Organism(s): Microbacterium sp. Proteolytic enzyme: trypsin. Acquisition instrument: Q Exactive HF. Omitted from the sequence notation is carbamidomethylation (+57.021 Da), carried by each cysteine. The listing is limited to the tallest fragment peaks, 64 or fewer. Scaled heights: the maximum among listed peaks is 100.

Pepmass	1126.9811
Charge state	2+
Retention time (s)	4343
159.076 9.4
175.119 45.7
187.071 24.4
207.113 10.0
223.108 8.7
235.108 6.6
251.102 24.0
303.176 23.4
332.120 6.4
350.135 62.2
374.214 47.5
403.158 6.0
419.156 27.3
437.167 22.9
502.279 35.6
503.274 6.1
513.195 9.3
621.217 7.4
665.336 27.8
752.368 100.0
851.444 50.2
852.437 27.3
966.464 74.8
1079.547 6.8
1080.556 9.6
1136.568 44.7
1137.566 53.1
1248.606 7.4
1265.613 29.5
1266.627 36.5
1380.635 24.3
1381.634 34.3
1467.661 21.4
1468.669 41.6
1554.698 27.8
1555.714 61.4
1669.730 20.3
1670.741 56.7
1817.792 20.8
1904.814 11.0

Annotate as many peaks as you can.
175.119	y1
303.176	y2
374.214	y3
665.336	y5
752.368	y6
851.444	y7
966.464	y8
1079.547	y9
1136.568	y10
1265.613	y11
1380.635	y12
1467.661	y13
1554.698	y14
1669.730	y15
187.071	b2
350.135	b3
437.167	b4
419.156	b4-18
159.076	a2
207.113	internal-AY-28
223.108	internal-YS-28
235.108	internal-AY
251.102	internal-YS
513.195	internal-YSFD
1137.566	y10+i
1266.627	y11+i
1381.634	y12+i

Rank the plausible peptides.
{"DAYSFDSSDEGLDVSYQAQR": "very strong, 99%"}

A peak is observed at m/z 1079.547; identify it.
The annotation at m/z 1079.547 is y9, which stands for the last 9 residues (LDVSYQAQR), charge 1+.